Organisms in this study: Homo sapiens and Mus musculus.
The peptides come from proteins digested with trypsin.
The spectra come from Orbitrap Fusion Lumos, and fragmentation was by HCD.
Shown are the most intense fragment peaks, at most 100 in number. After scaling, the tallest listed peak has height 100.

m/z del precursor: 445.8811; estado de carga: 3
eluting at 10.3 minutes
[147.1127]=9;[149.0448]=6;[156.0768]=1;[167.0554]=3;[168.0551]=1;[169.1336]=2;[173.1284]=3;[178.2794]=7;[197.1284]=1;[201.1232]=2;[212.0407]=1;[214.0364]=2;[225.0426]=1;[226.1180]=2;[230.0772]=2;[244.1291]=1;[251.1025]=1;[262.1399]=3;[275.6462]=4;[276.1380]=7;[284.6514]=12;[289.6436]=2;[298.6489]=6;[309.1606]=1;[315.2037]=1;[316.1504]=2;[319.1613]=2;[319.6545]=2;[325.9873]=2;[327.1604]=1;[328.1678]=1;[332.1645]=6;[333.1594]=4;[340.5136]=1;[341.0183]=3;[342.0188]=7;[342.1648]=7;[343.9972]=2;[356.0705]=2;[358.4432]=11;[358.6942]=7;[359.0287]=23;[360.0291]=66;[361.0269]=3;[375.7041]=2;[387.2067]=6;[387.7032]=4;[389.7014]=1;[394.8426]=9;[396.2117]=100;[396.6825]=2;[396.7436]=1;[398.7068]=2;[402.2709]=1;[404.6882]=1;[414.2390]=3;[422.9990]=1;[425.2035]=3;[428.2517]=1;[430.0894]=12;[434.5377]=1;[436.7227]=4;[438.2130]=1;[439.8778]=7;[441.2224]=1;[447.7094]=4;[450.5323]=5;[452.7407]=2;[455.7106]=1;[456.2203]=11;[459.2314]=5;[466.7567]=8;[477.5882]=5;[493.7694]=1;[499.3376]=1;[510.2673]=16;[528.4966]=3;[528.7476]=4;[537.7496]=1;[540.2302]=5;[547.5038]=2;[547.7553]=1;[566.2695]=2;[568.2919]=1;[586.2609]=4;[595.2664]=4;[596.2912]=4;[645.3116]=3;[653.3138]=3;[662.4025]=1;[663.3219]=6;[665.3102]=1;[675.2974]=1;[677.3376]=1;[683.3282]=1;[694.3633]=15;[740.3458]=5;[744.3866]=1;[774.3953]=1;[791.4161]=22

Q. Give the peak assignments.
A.
147.11  y1 +K
262.14  y2 +D
425.20  y3 +Y
540.23  y4 +D
653.31  y5 +L
327.16  y5^2
740.35  y6 +S
459.23  b4
596.29  b5 +H
298.65  b5^2
683.33  b6 +S
342.16  b6^2
398.71  b7^2 +L
456.22  b8^2 +D
537.75  b9^2 +Y
595.27  b10^2 +D
244.13  y2-18
441.22  b4-18
289.64  b5-18^2
665.31  b6-18
333.16  b6-18^2
389.70  b7-18^2
447.71  b8-17^2
528.75  b9-18^2
586.26  b10-18^2
568.29  a5
439.88  prec-18^3

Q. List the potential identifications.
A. QRSSHSLDYDK
Assignment confidence: confident, 99%

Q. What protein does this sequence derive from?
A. Protein TASOR (TASOR, Q9UK61, Homo sapiens), residues 668 to 678.